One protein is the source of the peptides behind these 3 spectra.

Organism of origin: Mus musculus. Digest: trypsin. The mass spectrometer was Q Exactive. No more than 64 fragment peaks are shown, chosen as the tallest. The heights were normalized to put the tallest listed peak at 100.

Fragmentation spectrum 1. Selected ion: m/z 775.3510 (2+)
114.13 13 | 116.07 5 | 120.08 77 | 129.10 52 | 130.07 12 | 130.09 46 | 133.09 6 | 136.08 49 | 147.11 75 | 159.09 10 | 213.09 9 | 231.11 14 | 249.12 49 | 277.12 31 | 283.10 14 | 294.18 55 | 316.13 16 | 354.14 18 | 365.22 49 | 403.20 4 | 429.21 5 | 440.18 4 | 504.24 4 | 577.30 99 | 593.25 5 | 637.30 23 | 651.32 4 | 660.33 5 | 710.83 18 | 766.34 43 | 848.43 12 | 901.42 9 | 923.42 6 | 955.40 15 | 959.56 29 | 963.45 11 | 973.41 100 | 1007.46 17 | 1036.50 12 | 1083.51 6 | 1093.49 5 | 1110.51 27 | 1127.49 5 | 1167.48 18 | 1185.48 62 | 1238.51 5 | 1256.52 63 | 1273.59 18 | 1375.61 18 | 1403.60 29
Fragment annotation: 147.11 y1, 294.18 y2, 365.22 y3, 577.30 y5, 848.43 y7, 963.45 y8, 1110.51 y9, 1273.59 y10, 637.30 y10²⁺, 710.83 y11²⁺, 277.12 b2, 440.18 b3, 973.41 b7, 1185.48 b9, 593.25 b9²⁺, 1256.52 b10, 1403.60 b11, 129.10 y1-H2O, 130.09 y1-NH3, 1093.49 y9-NH3, 955.40 b7-H2O, 1167.48 b9-H2O, 1238.51 b10-H2O, 249.12 a2, 766.34 prec-H2O²⁺, 213.09 internal-DP, 120.08 F immonium, 136.08 Y immonium
Peptide call: EFYFDRDPDAFK
Probability: 0.99

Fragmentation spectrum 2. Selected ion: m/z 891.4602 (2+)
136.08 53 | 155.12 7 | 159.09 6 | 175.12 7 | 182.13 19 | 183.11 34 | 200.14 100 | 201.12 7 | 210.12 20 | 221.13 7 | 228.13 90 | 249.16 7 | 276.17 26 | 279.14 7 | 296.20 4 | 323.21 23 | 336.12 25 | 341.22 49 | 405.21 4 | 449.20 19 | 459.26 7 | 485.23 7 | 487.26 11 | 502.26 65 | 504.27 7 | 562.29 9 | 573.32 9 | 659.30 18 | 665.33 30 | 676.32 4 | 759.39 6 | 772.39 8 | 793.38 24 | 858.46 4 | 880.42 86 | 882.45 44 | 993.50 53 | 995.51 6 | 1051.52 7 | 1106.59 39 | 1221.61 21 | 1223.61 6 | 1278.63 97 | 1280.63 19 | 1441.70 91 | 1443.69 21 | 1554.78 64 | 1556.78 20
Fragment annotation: 175.12 y1, 276.17 y2, 405.21 y3, 502.26 y4, 665.33 y5, 793.38 y6, 880.42 y7, 993.50 y8, 1106.59 y9, 1221.61 y10, 1278.63 y11, 1441.70 y12, 1554.78 y13, 228.13 b2, 341.22 b3, 676.32 b6, 485.23 y4-NH3, 210.12 b2-H2O, 323.21 b3-H2O, 487.26 b4-NH3, 659.30 b6-NH3, 772.39 b7-NH3, 200.14 a2, 882.45 prec-H2O²⁺, 183.11 internal-LS-H2O, 201.12 internal-LS, 336.12 internal-YGD, 449.20 internal-LYGD, 136.08 Y immonium
Peptide call: QVLYGDLLSQYPETR
Probability: 0.99

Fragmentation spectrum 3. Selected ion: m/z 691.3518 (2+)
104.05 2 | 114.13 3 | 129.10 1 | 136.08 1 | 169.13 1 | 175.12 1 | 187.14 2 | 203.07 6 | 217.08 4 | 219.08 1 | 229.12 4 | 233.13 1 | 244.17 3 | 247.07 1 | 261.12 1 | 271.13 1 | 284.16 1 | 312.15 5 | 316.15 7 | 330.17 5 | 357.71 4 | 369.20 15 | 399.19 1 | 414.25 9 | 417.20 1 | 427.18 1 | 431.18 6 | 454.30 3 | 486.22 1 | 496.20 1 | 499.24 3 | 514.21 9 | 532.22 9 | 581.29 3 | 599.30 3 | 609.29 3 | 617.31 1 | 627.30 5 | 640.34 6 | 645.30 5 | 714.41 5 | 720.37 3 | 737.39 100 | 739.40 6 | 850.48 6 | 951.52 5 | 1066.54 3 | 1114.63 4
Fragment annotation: 175.12 y1, 414.25 y4, 640.34 y6, 737.39 y7, 369.20 y7²⁺, 850.48 y8, 951.52 y9, 203.07 b2, 316.15 b3, 431.18 b4, 532.22 b5, 645.30 b6, 720.37 y7-NH3, 514.21 b5-H2O, 627.30 b6-H2O, 617.31 a6, 217.08 internal-DT, 229.12 internal-DL, 312.15 internal-LDT-H2O, 330.17 internal-LDT
Peptide call: SDLDTLPPEPAAR
Probability: 0.99

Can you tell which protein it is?
Voltage-gated potassium channel regulatory subunit KCNF1 (Kcnf1, Q7TSH7).

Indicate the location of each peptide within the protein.
QVLYGDLLSQYPETR (34-48), EFYFDRDPDAFK (76-87), SDLDTLPPEPAAR (446-458).

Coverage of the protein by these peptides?
Coverage 8% (40/493 residues).